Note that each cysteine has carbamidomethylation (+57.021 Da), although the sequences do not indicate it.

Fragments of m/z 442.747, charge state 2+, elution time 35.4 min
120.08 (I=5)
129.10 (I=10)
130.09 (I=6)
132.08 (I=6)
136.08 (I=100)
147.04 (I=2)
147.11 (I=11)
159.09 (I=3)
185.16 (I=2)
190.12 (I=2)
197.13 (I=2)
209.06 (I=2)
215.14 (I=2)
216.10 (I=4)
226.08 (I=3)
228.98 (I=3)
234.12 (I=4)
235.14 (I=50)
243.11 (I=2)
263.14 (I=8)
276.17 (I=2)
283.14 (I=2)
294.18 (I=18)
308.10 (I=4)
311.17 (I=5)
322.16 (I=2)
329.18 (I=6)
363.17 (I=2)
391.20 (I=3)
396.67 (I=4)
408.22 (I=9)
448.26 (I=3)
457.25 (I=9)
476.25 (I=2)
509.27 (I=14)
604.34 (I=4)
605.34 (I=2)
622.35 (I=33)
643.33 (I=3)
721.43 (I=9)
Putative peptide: YVLTNFK, probability 0.99
Formula: C43H65N9O11 | Calculated monoisotopic mass: 883.4804 Da | Explained intensity: 85% | Backbone bonds with an ion: 6 of 6 | Residues whose order the peaks leave open: none
Fragment ions: 147.11 y1+; 294.18 y2+; 408.22 y3+; 509.27 y4+; 622.35 y5+; 721.43 y6+; 263.14 b2+; 129.10 y1-H2O+; 130.09 y1-NH3+; 276.17 y2-H2O+; 391.20 y3-NH3+; 604.34 y5-H2O+; 605.34 y5-NH3+; 235.14 a2+; 197.13 int(LT-H2O); 215.14 int(LT); 216.10 int(TN); 311.17 int(LTN-H2O); 329.18 int(LTN); 363.17 int(TNF); 476.25 int(LTNF); 120.08 F immonium; 136.08 Y immonium

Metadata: Sample details: organism: Metallosphaera javensis; material: whole cells; treatment: none (host monoculture). Proteins were proteolysed with trypsin. Spectra were acquired by HCD fragmentation; the instrument was Orbitrap Exploris 480.